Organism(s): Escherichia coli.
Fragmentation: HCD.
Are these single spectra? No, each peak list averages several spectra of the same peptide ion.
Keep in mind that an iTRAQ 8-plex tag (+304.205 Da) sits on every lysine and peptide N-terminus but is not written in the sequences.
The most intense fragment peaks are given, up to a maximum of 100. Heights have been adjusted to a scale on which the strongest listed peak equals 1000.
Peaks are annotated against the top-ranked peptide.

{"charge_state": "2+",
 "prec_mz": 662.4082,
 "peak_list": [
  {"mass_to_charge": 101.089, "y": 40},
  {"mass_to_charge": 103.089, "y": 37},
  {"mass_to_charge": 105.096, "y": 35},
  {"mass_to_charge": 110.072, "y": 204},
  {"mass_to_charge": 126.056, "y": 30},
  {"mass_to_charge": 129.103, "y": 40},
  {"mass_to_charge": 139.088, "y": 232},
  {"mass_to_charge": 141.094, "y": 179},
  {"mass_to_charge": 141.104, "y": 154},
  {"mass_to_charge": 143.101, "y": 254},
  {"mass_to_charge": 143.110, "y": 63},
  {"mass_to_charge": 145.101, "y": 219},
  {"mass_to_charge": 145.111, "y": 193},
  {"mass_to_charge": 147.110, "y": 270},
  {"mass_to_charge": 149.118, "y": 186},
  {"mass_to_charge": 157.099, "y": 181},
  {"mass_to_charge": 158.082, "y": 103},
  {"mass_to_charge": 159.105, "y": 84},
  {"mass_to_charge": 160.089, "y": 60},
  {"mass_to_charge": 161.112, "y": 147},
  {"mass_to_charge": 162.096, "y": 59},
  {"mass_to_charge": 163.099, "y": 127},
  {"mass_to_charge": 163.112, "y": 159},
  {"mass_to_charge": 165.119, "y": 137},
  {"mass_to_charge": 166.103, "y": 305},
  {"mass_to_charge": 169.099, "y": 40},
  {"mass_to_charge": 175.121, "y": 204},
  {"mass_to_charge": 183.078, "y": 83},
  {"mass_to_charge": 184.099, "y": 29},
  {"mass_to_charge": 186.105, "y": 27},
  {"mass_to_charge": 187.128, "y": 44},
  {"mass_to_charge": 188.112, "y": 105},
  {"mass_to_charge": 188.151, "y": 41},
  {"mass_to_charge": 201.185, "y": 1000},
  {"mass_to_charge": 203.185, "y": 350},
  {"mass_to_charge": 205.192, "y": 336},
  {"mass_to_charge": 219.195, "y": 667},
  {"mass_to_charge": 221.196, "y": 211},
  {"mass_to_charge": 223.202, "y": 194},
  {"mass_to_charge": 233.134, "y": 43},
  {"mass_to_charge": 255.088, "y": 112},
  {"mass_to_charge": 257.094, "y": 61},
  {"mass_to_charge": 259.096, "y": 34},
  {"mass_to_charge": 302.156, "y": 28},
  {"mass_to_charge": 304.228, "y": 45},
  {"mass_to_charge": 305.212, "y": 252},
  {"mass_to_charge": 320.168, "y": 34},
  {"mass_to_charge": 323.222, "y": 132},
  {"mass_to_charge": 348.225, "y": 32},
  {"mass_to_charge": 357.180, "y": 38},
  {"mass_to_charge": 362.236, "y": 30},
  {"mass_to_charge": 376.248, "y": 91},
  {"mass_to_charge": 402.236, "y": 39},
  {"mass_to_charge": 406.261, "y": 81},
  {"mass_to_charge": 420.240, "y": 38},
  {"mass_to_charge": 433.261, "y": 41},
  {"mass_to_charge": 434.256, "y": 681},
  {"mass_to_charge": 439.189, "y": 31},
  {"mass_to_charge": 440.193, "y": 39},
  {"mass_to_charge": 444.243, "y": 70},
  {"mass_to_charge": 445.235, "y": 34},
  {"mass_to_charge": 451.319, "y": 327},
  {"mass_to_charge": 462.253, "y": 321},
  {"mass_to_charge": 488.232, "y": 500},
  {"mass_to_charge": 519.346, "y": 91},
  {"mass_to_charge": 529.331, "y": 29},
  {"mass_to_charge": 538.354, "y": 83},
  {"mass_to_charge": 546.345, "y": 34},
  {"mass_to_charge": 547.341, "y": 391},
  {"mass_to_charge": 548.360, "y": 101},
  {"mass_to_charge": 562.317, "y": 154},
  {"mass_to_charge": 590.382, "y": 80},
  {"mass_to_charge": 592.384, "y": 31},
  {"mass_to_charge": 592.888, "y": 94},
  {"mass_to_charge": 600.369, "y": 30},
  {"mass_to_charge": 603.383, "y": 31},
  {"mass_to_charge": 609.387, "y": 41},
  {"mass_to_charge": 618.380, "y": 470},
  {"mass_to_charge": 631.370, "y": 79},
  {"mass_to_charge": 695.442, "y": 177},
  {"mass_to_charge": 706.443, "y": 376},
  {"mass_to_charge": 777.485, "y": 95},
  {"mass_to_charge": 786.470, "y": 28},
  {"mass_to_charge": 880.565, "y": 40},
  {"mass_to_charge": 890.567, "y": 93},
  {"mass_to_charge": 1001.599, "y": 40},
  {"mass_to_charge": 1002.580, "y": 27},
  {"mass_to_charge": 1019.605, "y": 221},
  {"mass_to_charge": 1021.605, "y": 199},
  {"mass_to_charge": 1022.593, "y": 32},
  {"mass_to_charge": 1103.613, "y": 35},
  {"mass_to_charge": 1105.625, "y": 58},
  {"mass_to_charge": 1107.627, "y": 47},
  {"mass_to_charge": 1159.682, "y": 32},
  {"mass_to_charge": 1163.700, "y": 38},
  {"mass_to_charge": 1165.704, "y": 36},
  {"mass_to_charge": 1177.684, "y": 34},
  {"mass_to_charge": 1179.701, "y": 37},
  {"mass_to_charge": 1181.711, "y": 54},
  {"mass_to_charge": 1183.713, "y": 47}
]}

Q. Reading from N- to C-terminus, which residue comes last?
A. Lysine, K.

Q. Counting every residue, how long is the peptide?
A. Residues: 7.

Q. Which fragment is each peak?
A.
y1 +K 451.319
y2 +S 538.354
y3 +A 609.387
y4 +P 706.443
y5 +A 777.485
y6 +L 890.567
b1 +E 434.256
b2 +L 547.341
b3 +A 618.380
b5 +PA 786.470
b2-H2O 529.331
b3-H2O 600.369
a1 406.261
a2 519.346
a3 590.382
intact tag 305.212

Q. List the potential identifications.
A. ELAPASK
ID confidence: 99%

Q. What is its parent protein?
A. Alanine racemase, biosynthetic (alr, P0A6B4), residues 22 to 28.